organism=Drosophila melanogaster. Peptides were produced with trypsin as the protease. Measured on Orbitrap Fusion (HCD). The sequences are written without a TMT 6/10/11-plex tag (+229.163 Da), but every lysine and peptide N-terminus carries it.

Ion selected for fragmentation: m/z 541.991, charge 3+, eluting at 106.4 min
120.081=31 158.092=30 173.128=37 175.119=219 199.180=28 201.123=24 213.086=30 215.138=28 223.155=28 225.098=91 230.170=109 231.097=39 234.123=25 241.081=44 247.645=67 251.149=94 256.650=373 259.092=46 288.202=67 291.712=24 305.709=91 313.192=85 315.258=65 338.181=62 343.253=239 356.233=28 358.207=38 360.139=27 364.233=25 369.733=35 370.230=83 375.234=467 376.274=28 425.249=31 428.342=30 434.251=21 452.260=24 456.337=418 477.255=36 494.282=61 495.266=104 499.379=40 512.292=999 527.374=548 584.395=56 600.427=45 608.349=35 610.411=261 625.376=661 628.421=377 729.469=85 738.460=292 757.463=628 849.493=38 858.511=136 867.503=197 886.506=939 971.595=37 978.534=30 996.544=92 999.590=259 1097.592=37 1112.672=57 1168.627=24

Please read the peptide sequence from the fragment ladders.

With a charge of 3+, the precursor at m/z 541.991 amounts to 1622.951 Da as a neutral molecule.

Reading the y ions from the C-terminus, with water plus a proton (19.018) as the start:
y1 175.119: +156.101 = R
y2 288.202: +113.083 = L/I
y3 375.234: +87.032 = S
y4 512.292: +137.058 = H
y5 625.376: +113.084 = L/I
y6 738.460: +113.084 = L/I
y7 867.503: +129.043 = E
y8 996.544: +129.041 = E
y9 1097.592: +101.048 = T
y10 1168.627: +71.035 = A
Delta (MH+ - last y): 455.33 = a mass that would fit L/I + L/I, after taking off the terminal +229.16

b ladder from the N-terminus, baseline proton = 1.007:
b1 343.253: +342.246 = L/I with the terminal +229.16
b2 456.337: +113.084 = L/I
b3 527.374: +71.037 = A
b4 628.421: +101.047 = T
b5 757.463: +129.042 = E
b6 886.506: +129.043 = E
b7 999.590: +113.084 = L/I
b8 1112.672: +113.082 = L/I

Match: LLATEELLHSLR, calculated mass 1622.956 Da. Telling L from I takes more than these masses.

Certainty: 99%
Ions assigned: 512.292 is y4, 886.506 is b6, 625.376 is y5, 757.463 is b5, 527.374 is b3, 375.234 is y3, 456.337 is b2, 628.421 is b4, 256.650 is y4++, 738.460 is y6, 610.411 is b4-H2O, 999.590 is b7, 343.253 is b1, 175.119 is y1, 867.503 is y7, 858.511 is a6, 230.170 is intact tag, 495.266 is y4-NH3, 251.149 is internal LH, 996.544 is y8, 225.098 is internal HS, 729.469 is a5, 313.192 is y5++, 288.202 is y2, 247.645 is y4-H2O++, 315.258 is a1, 338.181 is internal LHS, 494.282 is y4-H2O, 1112.672 is b8, 259.092 is internal EE, 600.427 is a4, 241.081 is internal EE-H2O, 499.379 is a3, 231.097 is internal TE, 358.207 is y3-NH3, 849.493 is y7-H2O, 1097.592 is y9, 971.595 is a7, 173.128 is internal SL-CO, 608.349 is y5-NH3, 369.733 is y6++, 425.249 is y7-H2O++, 213.086 is internal TE-H2O, 158.092 is y1-NH3, 428.342 is a2, 978.534 is y8-H2O, 223.155 is internal LH-CO, 360.139 is internal TEE, 364.233 is internal LLH, 201.123 is internal SL, 1168.627 is y10, 434.251 is y7++